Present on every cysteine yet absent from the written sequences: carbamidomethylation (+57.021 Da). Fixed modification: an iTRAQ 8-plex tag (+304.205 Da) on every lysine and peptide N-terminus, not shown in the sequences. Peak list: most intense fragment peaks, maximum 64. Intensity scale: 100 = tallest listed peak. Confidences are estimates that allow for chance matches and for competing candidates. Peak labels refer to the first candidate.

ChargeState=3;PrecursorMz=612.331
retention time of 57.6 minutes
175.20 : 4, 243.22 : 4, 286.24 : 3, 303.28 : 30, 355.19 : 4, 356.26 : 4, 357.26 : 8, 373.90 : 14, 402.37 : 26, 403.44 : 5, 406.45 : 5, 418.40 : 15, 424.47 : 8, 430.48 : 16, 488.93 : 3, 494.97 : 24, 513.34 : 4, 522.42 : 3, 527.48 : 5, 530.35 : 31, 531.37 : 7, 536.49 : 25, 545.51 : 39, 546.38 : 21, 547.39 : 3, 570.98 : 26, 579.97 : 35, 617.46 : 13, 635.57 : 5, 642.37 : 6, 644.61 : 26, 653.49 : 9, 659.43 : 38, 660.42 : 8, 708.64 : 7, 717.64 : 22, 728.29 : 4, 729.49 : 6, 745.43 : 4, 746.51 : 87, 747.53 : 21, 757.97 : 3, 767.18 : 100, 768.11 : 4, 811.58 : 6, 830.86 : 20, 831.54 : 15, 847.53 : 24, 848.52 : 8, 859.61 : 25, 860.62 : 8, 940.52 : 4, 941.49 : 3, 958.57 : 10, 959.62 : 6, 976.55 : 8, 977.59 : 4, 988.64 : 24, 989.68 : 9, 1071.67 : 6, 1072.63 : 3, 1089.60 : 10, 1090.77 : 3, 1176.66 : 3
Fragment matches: 767.18 b11++, 746.51 b4 or y6, 545.51 y9++ or b7++, 659.43 y5, 579.97 b8-H2O++, 530.35 y4, 303.28 y2, 644.61 b9-H2O++, 402.37 y3, 536.49 b7-H2O++ or y9-H2O++, 859.61 b5, 847.53 y7, 988.64 b6, 494.97 b6++, 717.64 b10++, 830.86 b12++, 430.48 b5++, 418.40 b1, 373.90 y6++, 617.46 b3, 958.57 y8-H2O, 1089.60 y9 or b7, 989.68 b6 isotope, 653.49 b9++, 424.47 y7++, 848.52 y7 isotope, 976.55 y8, 660.42 y5 isotope, 860.62 b5 isotope, 531.37 y4 isotope, 708.64 b10-H2O++, 642.37 y5-NH3, 959.62 y8-H2O isotope, 403.44 y3 isotope, 175.20 y1, 513.34 y4-NH3, 977.59 y8 isotope, 757.97 b11-H2O++, 1176.66 b8, 488.93 y8++, 286.24 y2-NH3
Top candidate: LQAELETSEQVQR 99%
Modifications: only the fixed ones
Chemical formula: C70[13C]7H131N22[15N]O28
Intensity explained: 82%
Measured neutral mass: 1833.971 Da
Order taken from the database: Q2-A3, E4-L5

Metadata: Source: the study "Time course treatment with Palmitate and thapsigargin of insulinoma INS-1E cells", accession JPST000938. Source organism: Rattus rattus. Digestion: trypsin. For these measurements the instrument was LTQ Orbitrap Velos and fragmentation was done by CID. Fragment masses are of low resolution, good to about 0.5 m/z.